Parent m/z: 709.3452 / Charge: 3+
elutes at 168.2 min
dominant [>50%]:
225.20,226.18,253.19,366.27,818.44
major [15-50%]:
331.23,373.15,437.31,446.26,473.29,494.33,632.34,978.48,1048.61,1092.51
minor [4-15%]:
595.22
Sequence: [+26.0157]-LLLAGYDDFNC[+57.0215]SVWDALK
Posterior probability: 90%
Not ruled out: none
PTMs: an acetaldehyde adduct on the N-terminus and carbamidomethylation on C11
Monoisotopic mass: 2125.0190 Da
Matched intensity: 80%
Bond coverage: 10 of 17
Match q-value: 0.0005
Protein match: Guanine nucleotide-binding protein subunit beta-4 (Gnb4, P29387)
Protein positions: 284-301
Organism: Mus musculus
Order not shown by the fragments: L1-L2, Y6-F9, S12-V13, A16-K18
Assigned peaks: 331.23: y3 | 446.26: y4 | 632.34: y5 | 818.44: y7 | 978.48: y8 | 1092.51: y9 | 253.19: b2 | 366.27: b3 | 437.31: b4 | 494.33: b5 | 225.20: a2 | 373.15: int(WDA)

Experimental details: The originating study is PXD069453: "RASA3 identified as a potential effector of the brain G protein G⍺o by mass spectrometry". The sample was obtained from Mus musculus. The sample: material: whole brain lysate immunoprecipitate; treatment: anti-Gαo IP, GDP; dose: 100 µM nucleotide; extract: gel plug in-gel tryptic digest. Proteolytic enzyme: trypsin. The instrument was Q Exactive Plus.